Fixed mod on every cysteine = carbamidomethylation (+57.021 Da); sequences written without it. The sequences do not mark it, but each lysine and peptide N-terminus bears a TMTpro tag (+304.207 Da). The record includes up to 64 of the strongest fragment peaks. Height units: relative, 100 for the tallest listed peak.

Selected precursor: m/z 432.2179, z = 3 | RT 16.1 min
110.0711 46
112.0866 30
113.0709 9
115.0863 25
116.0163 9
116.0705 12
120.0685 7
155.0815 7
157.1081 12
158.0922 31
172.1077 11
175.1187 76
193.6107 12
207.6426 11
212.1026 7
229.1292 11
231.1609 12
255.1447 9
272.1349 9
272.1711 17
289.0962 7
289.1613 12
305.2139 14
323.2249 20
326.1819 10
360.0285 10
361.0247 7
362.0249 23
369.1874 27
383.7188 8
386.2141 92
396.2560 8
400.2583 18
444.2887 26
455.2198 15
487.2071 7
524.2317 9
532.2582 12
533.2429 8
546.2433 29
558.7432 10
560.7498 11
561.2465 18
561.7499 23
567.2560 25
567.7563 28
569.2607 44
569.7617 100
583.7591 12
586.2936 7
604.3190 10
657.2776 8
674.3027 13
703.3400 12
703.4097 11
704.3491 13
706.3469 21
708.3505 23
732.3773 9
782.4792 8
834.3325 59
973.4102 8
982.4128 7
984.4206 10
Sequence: RCQCPGGR
Confidence in the match: 0.99
Intensity explained: 40%
Source protein: Laminin subunit alpha-5 (LAMA5, O15230)
Protein positions: 2116-2123
Protein's organism: Homo sapiens
Neutral mass: 1293.632 Da
Peak identities:
112.0866: Imm-R-NH3
157.1081: y1-H2O
158.0922: y1-NH3
175.1187: y1
193.6107: y4++
212.1026: internal-PGG
231.1609: b1++
272.1349: y3-NH3
289.1613: y3
305.2139: cleaved tag
369.1874: y4-NH3
386.2141: y4
455.2198: b4++
532.2582: b6++
546.2433: y5
604.3190: b2-NH3
657.2776: y6-NH3
674.3027: y6
732.3773: b3-NH3
834.3325: y7

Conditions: The specimen is from Homo sapiens. The proteins were cleaved with trypsin. The mass spectrometer used was Orbitrap Exploris 480, with HCD as the fragmentation method.